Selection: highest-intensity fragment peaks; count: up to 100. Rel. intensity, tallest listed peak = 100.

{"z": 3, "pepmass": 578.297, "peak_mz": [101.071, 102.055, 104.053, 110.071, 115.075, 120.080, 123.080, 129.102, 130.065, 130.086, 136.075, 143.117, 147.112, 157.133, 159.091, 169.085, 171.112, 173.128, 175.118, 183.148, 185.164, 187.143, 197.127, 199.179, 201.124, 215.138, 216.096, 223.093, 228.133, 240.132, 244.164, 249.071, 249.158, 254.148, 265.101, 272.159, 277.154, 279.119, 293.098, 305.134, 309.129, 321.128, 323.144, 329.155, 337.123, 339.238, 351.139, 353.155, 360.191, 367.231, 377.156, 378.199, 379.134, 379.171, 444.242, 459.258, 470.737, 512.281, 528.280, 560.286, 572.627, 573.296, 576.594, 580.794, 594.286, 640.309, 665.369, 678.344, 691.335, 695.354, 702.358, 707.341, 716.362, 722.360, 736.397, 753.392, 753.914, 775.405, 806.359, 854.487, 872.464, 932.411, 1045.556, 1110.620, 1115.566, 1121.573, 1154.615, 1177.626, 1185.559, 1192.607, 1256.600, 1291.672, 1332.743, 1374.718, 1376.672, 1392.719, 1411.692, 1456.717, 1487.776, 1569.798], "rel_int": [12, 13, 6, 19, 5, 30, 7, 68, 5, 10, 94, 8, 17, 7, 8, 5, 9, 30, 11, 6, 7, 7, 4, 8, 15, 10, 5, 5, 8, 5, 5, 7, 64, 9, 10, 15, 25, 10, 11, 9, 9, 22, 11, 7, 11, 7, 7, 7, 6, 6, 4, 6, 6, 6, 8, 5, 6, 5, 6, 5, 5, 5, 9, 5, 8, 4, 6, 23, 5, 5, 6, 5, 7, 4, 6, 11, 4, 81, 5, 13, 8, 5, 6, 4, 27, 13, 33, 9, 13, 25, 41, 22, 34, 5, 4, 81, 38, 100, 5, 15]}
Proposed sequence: YLTVATVFRGPM[Oxidation]SM[Oxidation]K
Confidence: 0.90
PTMs: oxidation on M12 and oxidation on M14 | Formula: C77H125N19O22S2 | Monoisotopic mass: 1731.8688 Da | Explained intensity: 47% | Cleavages seen: 6 of 14 | Order taken from the database: T6-M14
Assigned peaks: 104.053 [imm(M)], 120.080 [imm(F)], 129.102 [y1-H2O], 130.086 [y1-NH3], 136.075 [imm(Y)], 147.112 [y1], 249.158 [a2], 254.148 [internal TVA-H2O], 272.159 [internal TVA], 277.154 [b2], 360.191 [b3-H2O], 378.199 [b3], 459.258 [b4-H2O], 678.344 [y12^2+], 1121.573 [y10-CH4SO], 1185.559 [y10], 1192.607 [y11-CH4SO], 1256.600 [y11], 1291.672 [y12-CH4SO], 1392.719 [y13-CH4SO], 1456.717 [y13], 1569.798 [y14]

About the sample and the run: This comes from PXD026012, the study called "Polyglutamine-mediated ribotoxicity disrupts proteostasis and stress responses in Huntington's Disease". Species in the dataset: Homo sapiens and Mus musculus. Conditions of this sample: method: HCD, Orbitrap MS/MS peak list (MaxQuant). Proteolysis was carried out with trypsin. Fragment peaks have been charge-reduced to 1+ wherever their charge could be determined.